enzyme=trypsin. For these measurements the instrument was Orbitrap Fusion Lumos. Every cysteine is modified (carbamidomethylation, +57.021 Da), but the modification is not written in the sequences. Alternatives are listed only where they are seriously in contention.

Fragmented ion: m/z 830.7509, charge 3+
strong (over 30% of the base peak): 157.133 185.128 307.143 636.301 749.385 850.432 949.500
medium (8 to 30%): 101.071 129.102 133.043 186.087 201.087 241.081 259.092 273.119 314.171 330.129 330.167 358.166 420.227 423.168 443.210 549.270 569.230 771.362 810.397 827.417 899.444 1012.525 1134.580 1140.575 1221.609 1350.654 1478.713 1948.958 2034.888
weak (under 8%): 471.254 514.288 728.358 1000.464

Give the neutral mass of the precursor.
The value is 2489.231 Da, the product of (m/z − 1.00728) and 3.

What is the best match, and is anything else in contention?
#1 LAEEVNDKLQESGQVTISELCK (99%)

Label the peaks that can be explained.
y7 = 850.43, y5 = 636.30, y2 = 307.14, b2 = 185.13, a2 = 157.13, y8 = 949.50, y6 = 749.39, y3 = 420.23, b4 = 443.21, y11 = 1221.61, b3 = 314.17, int EE = 259.09, y10 = 1134.58, y4 = 549.27, int SGQ = 273.12, y1-18 = 129.10, y12 = 1350.65, int AEE = 330.13, int AE = 201.09, y17 = 1948.96, imm C(cam) = 133.04, y13 = 1478.71, b8 = 899.44, imm Q = 101.07, int ISE = 330.17, int GQ = 186.09, b9 = 1012.53, int EE-18 = 241.08, int NDKL = 471.25

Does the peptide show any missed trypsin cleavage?
Yes, 1: after K8.

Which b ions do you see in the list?
b2, b3, b4, b8 and b9.

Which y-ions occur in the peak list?
y2, y3, y4, y5, y6, y7, y8, y10, y11, y12, y13 and y17.